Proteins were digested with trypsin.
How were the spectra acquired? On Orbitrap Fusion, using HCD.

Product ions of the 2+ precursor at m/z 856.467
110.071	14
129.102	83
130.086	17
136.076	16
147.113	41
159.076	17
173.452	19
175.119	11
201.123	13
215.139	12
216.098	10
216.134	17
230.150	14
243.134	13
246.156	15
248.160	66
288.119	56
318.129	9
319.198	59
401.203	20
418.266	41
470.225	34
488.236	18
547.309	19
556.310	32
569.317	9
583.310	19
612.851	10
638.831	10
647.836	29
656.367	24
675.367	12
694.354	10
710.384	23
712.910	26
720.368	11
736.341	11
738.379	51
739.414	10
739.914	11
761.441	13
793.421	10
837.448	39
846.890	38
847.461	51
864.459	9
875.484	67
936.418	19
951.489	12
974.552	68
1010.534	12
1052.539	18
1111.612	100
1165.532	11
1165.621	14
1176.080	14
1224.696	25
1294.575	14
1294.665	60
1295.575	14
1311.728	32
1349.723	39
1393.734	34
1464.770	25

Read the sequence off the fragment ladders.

The precursor ion (m/z 856.467, charge 2+) has a neutral mass of 1710.919 Da.

For the y series, read from the C-terminus and start from water plus a proton (19.018):
y1 147.113: +128.095 = K
y2 248.160: +101.047 = T
y3 319.198: +71.038 = A
y4 418.266: +99.068 = V
y5 547.309: +129.043 = E
y7 761.441: +214.132 = a mass that would fit L/I + T
y8 875.484: +114.043 = N
y9 974.552: +99.068 = V
y10 1111.612: +137.060 = H
y11 1224.696: +113.084 = L/I
y12 1311.728: +87.032 = S
Intact peptide (MH+) less the final y ion: 400.20 = an unresolved gap

b-ion series, N-terminus onward, starting at 1.007 (a proton):
b2 159.076: +158.069 = a mass that would fit A + S, or G + T
b3 288.119: +129.043 = E
b4 401.203: +113.084 = L/I
b5 488.236: +87.033 = S
b7 738.379: +250.143 = a mass that would fit H + L/I
b8 837.448: +99.069 = V
b9 951.489: +114.041 = N
b10 1052.539: +101.050 = T
b11 1165.621: +113.082 = L/I
b12 1294.665: +129.044 = E
b13 1393.734: +99.069 = V
b14 1464.770: +71.036 = A
Last b ion to MH+ minus water: 229.15 = a mass that would fit K + T

Sequence with mass gaps: [158.069 Da]ELSLHVNTLEVATK. Any L could be I.

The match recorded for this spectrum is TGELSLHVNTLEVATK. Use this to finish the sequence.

158.069 Da is TG, whose residues add up to 158.069.
Peptide mass: 1710.915 Da (calculated).

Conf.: 99%
Ions assigned: 110.071 is immonium H, 129.102 is y_1-H2O, 130.086 is y_1-NH3, 147.113 is y_1, 159.076 is b_2, 201.123 is internal LS, 215.139 is internal TL, 216.098 is internal NT, 230.150 is y_2-H2O, 243.134 is internal EL, 248.160 is y_2, 288.119 is b_3, 319.198 is y_3, 401.203 is b_4, 418.266 is y_4, 470.225 is b_5-H2O, 488.236 is b_5, 547.309 is y_5, 556.310 is y_10²⁺, 583.310 is b_11²⁺, 612.851 is y_11²⁺, 638.831 is b_12-H2O²⁺, 647.836 is b_12²⁺, 656.367 is y_12²⁺, 710.384 is a_7, 712.910 is y_13²⁺, 720.368 is b_7-H2O, 738.379 is b_7, 761.441 is y_7, 837.448 is b_8, 847.461 is parent-H2O²⁺, 875.484 is y_8, 951.489 is b_9, 974.552 is y_9, 1052.539 is b_10, 1111.612 is y_10, 1165.621 is b_11, 1224.696 is y_11, 1294.665 is b_12, 1311.728 is y_12, 1393.734 is b_13, 1464.770 is b_14